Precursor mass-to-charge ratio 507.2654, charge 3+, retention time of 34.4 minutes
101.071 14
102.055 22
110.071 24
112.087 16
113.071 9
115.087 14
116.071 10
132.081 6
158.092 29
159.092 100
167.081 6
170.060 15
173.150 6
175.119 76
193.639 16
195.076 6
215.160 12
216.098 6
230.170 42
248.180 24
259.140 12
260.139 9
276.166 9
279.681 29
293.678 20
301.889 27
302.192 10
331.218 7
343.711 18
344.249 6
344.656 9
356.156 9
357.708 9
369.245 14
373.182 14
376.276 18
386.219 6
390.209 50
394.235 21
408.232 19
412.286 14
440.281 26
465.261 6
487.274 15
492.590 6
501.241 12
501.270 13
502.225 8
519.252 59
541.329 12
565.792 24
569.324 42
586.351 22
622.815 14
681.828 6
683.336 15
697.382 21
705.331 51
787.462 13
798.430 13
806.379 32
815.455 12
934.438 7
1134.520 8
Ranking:
#1 [TMT6plex]-RAEQTWENTR	0.99
Modifications: a TMT 6/10/11-plex tag on the N-terminus
Formula: C61[13C]4H103N20[15N]O21
Explained intensity: 69%
Protein's organism: Mus musculus
Residues the ladder does not order: A2-E3
Peak identities:
  101.071 imm. Q
  102.055 imm. E
  112.087 imm. R-NH3
  158.092 y1-NH3
  159.092 imm. W
  175.119 y1
  193.639 b1 2+
  216.098 internal-NT
  230.170 intact tag
  259.140 y2-NH3
  276.166 y2
  293.678 b3 2+
  344.656 y5-NH3 2+
  357.708 b4 2+
  373.182 y3-NH3
  390.209 y3
  408.232 b5 2+
  440.281 b2-NH3
  501.241 y4-H2O
  501.270 b6 2+
  502.225 y4-NH3
  519.252 y4
  565.792 b7 2+
  569.324 b3-NH3
  586.351 b3
  622.815 b8 2+
  697.382 b4-NH3
  705.331 y5
  787.462 a5
  798.430 b5-NH3
  806.379 y6
  815.455 b5
  934.438 y7
  1134.520 y9

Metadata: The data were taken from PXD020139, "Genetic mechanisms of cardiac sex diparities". Organism of origin: Mus musculus. Sample conditions: material: heart; mixed conditions: sexes and strains or genotypes in one TMT set; fraction: 3. The proteins were cleaved with trypsin. MS instrument: Q Exactive HF | fragmentation: HCD.